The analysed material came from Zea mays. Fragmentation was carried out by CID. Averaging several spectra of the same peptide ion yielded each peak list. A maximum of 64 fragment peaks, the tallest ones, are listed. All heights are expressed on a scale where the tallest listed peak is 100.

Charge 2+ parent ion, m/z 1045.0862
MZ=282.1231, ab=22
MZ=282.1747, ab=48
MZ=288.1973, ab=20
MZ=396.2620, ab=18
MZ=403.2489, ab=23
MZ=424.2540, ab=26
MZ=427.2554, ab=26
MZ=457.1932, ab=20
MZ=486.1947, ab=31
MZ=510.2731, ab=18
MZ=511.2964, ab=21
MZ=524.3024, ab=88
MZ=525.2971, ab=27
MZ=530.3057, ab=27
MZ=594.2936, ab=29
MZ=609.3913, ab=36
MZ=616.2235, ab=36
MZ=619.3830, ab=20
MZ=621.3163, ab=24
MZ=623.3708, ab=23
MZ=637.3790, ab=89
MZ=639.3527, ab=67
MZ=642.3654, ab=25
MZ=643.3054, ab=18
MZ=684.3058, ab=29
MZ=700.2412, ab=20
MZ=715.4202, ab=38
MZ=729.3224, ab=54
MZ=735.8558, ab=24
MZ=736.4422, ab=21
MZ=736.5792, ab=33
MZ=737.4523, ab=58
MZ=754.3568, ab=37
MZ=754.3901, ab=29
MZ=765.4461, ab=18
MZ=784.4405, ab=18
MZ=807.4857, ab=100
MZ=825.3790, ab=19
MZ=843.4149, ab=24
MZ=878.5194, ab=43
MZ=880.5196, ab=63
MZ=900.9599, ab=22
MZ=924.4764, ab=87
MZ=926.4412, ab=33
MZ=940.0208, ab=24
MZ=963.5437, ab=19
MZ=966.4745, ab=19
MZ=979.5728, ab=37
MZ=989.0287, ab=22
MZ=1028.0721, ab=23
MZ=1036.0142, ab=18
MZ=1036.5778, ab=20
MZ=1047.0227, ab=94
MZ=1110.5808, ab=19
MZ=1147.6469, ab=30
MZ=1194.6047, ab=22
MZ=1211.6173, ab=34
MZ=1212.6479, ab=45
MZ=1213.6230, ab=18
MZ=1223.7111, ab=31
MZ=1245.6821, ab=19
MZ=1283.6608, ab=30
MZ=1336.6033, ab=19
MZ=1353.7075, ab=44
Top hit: LPALELVAATSVGLDHVDLR
Confidence in the match: 0.99
Mods: none
Bonds covered: 12 of 19
Order not shown by the fragments: L1-P2, L4-E5, S11-V12, G13-L14, H16-D18, L19-R20
Annotation:
- 807.4857: b8
- 637.3790: b6
- 524.3024: b5
- 924.4764: y8
- 639.3527: y5
- 282.1747: b3
- 1353.7075: y13
- 878.5194: b9
- 979.5728: b10
- 609.3913: a6
- 1211.6173: y11
- 1147.6469: b12-H2O
- 754.3901: y6
- 525.2971: b5 M+1
- 427.2554: int. ALEL
- 940.0208: y18 2+
- 621.3163: y5-H2O
- 623.3708: int. PALELV
- 1194.6047: y11-NH3
- 736.4422: b7
- 1036.5778: prec-NH3 2+
- 288.1973: y2
- 619.3830: b6-H2O
- 1110.5808: y10